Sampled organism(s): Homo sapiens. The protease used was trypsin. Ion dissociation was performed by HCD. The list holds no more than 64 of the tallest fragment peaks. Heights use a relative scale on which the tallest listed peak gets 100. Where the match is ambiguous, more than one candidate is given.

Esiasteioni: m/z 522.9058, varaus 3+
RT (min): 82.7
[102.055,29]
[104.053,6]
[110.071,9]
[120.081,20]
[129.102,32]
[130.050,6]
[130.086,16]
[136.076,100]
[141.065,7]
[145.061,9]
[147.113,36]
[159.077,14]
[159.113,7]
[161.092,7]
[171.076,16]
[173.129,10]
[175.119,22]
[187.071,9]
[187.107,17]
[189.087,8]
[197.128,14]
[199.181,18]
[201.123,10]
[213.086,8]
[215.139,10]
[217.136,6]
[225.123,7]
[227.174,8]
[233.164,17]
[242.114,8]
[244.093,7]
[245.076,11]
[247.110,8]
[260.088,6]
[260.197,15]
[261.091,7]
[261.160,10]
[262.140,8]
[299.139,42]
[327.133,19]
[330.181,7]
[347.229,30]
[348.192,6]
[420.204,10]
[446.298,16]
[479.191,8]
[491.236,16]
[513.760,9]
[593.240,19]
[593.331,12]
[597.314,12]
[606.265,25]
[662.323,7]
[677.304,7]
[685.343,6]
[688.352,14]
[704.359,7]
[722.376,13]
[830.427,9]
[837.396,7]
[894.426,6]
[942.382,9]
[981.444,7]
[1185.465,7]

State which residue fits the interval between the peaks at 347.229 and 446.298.
Observed difference: 99.069. Matching residue: valine (V). Residue mass: 99.068.

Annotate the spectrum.
y1 +K (147.113), y2 +L (260.197), y3 +S (347.229), y4 +V (446.298), y5 +M[+15.9949] (593.331), y6 +E (722.376), y7 +D (837.396), y8 +G (894.426), y9 +S (981.444), y9^2 (491.236), b2 +YY (327.133), y1-H2O (129.102), y1-NH3 (130.086), y4-NH3^2 (215.139), y6-H2O (704.359), y8-CH4SO (830.427), a2 (299.139), int(SA-H2O) (141.065), int(SG) (145.061), int(SA) (159.077), int(VS-CO) (159.113), int(TS-CO) (161.092), int(TS-H2O) (171.076), int(SL-CO) (173.129), int(VS) (187.107), int(TS) (189.087), int(SL) (201.123), int(DE) (245.076), int(M[+15.9949]V) (247.110), int(SGD) (260.088), Imm-E (102.055), Imm-M (104.053), Imm-Y (136.076)

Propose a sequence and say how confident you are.
YYTSASGDEM[+15.9949]VSLK
Est. probability: 99%
Runners-up: none in contention